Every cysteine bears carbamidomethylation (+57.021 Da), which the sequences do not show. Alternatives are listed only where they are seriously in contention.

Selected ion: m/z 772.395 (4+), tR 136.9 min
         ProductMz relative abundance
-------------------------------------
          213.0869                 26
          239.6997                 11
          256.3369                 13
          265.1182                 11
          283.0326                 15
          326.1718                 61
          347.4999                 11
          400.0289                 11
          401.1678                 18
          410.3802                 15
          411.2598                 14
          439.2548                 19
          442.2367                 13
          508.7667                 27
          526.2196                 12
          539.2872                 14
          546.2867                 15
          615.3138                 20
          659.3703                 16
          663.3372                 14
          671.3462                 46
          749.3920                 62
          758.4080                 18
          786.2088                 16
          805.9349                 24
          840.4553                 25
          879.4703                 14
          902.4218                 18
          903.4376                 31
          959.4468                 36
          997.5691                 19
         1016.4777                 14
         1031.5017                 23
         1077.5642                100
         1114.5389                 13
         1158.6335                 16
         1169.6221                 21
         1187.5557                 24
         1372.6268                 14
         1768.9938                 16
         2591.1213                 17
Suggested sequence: LPFQETADGLDAAFIGVPIDTGTSNRPGAR
Match confidence: 90%
Modified residues: none; Chemical formula: C135H212N38O45; Backbone bonds with an ion: 9 of 29; Protein match: Agmatinase (putative) (AGMAT, A0A671TGI2); Location: 68-97; Organism: Sparus aurata; Measured neutral mass: 3085.551 Da; Residues whose order the peaks leave open: L1-E5, T6-D8, L10-D11, G16-V17, P18-D20, T21-R30
Identified fragments: {"326.1718": "internal PID", "401.1678": "internal DGLD", "508.7667": "y10++", "615.3138": "b5", "671.3462": "y13++", "749.3920": "y15++", "805.9349": "y16++", "879.4703": "y17++", "902.4218": "b8", "959.4468": "b9", "1187.5557": "b11"}

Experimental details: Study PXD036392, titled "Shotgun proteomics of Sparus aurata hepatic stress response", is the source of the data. Organism: Sparus aurata. Conditions of this sample: material: liver; trial: hypoxia; time: 48 h. Protease used: trypsin. Measurements were performed with Q Exactive as the instrument.